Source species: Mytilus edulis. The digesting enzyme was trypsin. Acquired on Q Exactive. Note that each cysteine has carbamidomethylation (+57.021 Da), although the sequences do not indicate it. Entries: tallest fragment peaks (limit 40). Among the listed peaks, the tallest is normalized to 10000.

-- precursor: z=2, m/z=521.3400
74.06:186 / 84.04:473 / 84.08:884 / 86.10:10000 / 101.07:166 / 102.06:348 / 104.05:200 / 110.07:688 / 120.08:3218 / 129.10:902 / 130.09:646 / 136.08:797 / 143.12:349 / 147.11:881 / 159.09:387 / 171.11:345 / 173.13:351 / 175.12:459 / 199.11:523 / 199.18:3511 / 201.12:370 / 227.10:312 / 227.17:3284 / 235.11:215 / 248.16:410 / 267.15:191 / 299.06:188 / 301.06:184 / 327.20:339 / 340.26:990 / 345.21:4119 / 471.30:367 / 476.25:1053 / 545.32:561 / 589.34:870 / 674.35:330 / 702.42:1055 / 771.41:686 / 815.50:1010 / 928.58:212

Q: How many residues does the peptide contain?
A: Peptide length = 9 residues.

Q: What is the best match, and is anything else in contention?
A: ILILLMPTK (99%)

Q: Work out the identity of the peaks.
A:
* 74.06 = imm. T
* 84.08 = imm. K-NH3
* 86.10 = imm. L/I
* 104.05 = imm. M
* 129.10 = y1-H2O
* 130.09 = y1-NH3
* 147.11 = y1
* 171.11 = int(PT-CO)
* 199.11 = int(PT)
* 199.18 = a2
* 227.17 = b2
* 248.16 = y2
* 327.20 = y3-H2O
* 340.26 = b3
* 345.21 = y3
* 471.30 = int(ILLM)
* 476.25 = y4
* 589.34 = y5
* 702.42 = y6
* 815.50 = y7
* 928.58 = y8

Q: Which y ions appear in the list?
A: y1, y2, y3, y4, y5, y6, y7 and y8.

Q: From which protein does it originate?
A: Anion exchange protein (MEDL_56177, A0A8S3UE37), residues 945 to 953; number of other genes with the same peptide: 1.